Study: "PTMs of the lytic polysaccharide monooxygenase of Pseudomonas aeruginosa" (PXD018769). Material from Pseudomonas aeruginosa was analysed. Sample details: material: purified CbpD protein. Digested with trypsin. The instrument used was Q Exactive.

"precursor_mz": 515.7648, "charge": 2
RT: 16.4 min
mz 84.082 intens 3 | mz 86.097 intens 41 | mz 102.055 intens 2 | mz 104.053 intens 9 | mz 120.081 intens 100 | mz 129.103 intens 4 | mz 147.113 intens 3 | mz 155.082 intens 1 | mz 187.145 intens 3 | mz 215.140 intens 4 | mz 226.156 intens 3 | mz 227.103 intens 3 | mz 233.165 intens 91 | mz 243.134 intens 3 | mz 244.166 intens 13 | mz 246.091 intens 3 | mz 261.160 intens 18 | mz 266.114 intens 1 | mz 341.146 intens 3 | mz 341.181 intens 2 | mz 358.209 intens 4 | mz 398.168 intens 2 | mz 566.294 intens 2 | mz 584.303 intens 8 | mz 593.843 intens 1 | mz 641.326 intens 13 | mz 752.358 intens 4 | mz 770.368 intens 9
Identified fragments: 147.113 is y1 | 244.166 is y2 | 358.209 is y3 | 584.303 is y5 | 641.326 is y6 | 770.368 is y7 | 261.160 is b2 | 129.103 is y1-H2O | 226.156 is y2-H2O | 341.181 is y3-NH3 | 566.294 is y5-H2O | 752.358 is y7-H2O | 233.165 is a2 | 155.082 is internal GP | 215.140 is internal LE-CO | 227.103 is internal PE | 243.134 is internal LE | 341.146 is internal PEN | 398.168 is internal GPEN | 84.082 is imm. K-NH3 | 86.097 is imm. L/I | 102.055 is imm. E | 120.081 is imm. F
Sequences that fit:
#1 FLEGPENPK: 99%
Modifications: none | Chemical formula: C47H71N11O15 | Error: +1.9 ppm | Share of listed intensity explained: 95% | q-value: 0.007 | Organism: Pseudomonas aeruginosa | Order not shown by the fragments: F1-L2, P5-E6